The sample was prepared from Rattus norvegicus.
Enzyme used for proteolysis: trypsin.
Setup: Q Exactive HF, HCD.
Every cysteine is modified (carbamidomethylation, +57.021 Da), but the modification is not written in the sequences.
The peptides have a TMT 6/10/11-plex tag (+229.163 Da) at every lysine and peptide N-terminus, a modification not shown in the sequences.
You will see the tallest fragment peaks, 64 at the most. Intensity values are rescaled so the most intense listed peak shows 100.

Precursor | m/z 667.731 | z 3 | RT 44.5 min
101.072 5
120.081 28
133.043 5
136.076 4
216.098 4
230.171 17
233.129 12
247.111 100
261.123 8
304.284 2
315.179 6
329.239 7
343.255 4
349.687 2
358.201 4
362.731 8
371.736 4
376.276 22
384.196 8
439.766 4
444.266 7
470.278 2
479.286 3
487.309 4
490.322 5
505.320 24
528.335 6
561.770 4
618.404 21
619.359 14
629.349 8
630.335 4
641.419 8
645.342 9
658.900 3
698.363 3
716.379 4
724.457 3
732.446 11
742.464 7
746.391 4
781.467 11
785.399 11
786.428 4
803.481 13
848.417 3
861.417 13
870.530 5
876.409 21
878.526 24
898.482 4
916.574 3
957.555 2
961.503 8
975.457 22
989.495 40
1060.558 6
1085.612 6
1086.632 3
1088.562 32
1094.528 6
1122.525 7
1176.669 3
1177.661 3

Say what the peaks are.
y1 = 376.276, y2 = 505.320, y3 = 619.359, y4 = 732.446, y5 = 803.481, y6 = 916.574, b1 = 343.255, b3 = 528.335, b4 = 641.419, b5 = 742.464, b6 = 870.530, b7 = 957.555, b8 = 1085.612, y2-H2O = 487.309, b5-H2O = 724.457, Imm-Q = 101.072, tag ion = 230.171

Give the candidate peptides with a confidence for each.
* LANLTQSQIALNEK [confident]

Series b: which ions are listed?
b1, b3, b4, b5, b6, b7 and b8.

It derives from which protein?
Eukaryotic translation initiation factor 3 subunit F (Eif3f, D4AC36), residues 344 to 357.

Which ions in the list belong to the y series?
y1, y2, y3, y4, y5 and y6.